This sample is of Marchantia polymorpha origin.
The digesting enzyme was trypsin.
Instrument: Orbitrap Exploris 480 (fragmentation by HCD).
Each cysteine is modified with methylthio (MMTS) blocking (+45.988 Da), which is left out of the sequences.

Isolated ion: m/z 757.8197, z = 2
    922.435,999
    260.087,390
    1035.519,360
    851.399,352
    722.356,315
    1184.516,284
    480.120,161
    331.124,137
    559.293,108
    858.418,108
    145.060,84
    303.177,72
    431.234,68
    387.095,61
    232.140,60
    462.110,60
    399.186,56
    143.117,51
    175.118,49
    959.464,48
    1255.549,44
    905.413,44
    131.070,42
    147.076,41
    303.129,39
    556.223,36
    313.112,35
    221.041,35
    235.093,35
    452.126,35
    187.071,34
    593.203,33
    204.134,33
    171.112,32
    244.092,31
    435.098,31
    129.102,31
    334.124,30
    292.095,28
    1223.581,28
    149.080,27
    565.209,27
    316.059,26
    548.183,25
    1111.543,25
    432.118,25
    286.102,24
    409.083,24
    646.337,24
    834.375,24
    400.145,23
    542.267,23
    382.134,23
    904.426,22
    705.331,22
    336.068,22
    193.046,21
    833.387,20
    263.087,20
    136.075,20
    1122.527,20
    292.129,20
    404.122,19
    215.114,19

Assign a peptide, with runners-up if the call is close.
SGDACIAEYQQAGR
Reliability: confident, 99%

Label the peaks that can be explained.
136.075	immonium Y
145.060	b2
175.118	y1
187.071	int(DA)
193.046	int(AC-CO)
215.114	y2-NH3
221.041	int(AC)
232.140	y2
235.093	int(CI-CO)
244.092	int(GDA)
260.087	b3
263.087	int(CI)
292.129	int(YQ)
303.129	a4
303.177	y3
313.112	b4-H2O
331.124	b4
334.124	int(ACI)
336.068	int(DAC)
431.234	y4
452.126	a5
462.110	b5-H2O
480.120	b5
542.267	y5-NH3
559.293	y5
565.209	a6
593.203	b6
705.331	y6-NH3
722.356	y6
833.387	y7-H2O
834.375	y7-NH3
851.399	y7
904.426	y8-H2O
905.413	y8-NH3
922.435	y8
1035.519	y9
1184.516	y10
1255.549	y11

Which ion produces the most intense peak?
For m/z 922.435, the assignment is y8: the last 8 residues (AEYQQAGR), charge 1+.

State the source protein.
Bifunctional ligase/repressor BirA (birA, P06709, Escherichia coli), residues 103 to 116.

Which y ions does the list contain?
y1, y2, y3, y4, y5, y6, y7, y8, y9, y10 and y11.